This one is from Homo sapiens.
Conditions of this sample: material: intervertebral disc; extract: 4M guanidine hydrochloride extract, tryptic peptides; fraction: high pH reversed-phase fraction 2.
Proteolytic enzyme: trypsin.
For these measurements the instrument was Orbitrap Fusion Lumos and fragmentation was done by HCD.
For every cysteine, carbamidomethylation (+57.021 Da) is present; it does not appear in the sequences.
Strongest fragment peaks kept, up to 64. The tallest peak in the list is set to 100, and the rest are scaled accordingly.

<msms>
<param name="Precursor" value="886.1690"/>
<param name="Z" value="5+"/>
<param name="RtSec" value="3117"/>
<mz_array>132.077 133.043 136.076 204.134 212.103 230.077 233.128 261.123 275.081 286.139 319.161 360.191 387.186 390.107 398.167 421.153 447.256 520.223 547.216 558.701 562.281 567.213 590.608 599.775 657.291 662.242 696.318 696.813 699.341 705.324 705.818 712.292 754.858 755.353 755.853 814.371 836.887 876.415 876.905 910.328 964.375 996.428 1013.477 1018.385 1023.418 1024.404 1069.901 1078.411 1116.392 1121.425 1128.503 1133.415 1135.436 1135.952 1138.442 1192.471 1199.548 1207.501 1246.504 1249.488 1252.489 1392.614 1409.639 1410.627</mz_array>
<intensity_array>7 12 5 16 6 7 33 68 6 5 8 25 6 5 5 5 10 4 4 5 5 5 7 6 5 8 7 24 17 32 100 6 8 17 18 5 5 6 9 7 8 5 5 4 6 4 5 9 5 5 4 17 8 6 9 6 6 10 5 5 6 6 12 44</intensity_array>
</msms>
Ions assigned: 204.134: y2 +GK; 319.161: y3 +D; 447.256: y4 +K; 562.281: y5 +D; 699.341: y6 +H; 814.371: y7 +D; 1013.477: y9 +QA; 1128.503: y10 +N[Deamidated]; 1199.548: y11 +A; 657.291: y12^2 +N; 1410.627: y13 +P; 705.818: y13^2; 755.353: y14^2 +V; 836.887: y15^2 +Y; 590.608: y16^3 +P; 286.139: b3 +IGD; 387.186: b4 +T; 547.216: b5 +C; 662.242: b6 +D; 1018.385: b9 +NNQ; 1133.415: b10 +D; 1246.504: b11 +I; 964.375: b17^2; 1078.411: b19^2 +NN; 1192.471: b21^2 +LD; 1249.488: b22^2 +N; 996.428: y9-NH3; 1392.614: y13-H2O; 696.813: y13-H2O^2; 876.415: y16-H2O^2; 876.905: y16-NH3^2; 1116.392: b10-NH3; 1069.901: b19-NH3^2; 212.103: internal-PN; 230.077: internal-DN; 233.128: internal-PY-CO; 261.123: internal-PY; 275.081: internal-NC; 360.191: internal-PYV; 390.107: internal-CDN; 398.167: internal-PNAN[Deamidated]; 421.153: internal-CPY; 520.223: internal-CPYV; 133.043: imm C(cam); 136.076: imm Y; 755.853: y14^2 M+1
Proposed peptide: IGDTCDNNQDIDEDGHQNNLDNCPYVPNAN[Deamidated]QADHDKDGK
Conf.: doubtful, 35%
Next best: IGDTCDNNQDIDEDGHQNNLDNCPYVPNANQADHDKDGK with an M+1 precursor [doubtful, 35%]; IGDTCDNNQDIDEDGHQNNLDNCPYVPN[Deamidated]ANQADHDKDGK [doubtful, 20%]
Organism: Homo sapiens
Measured neutral mass: 4425.809 Da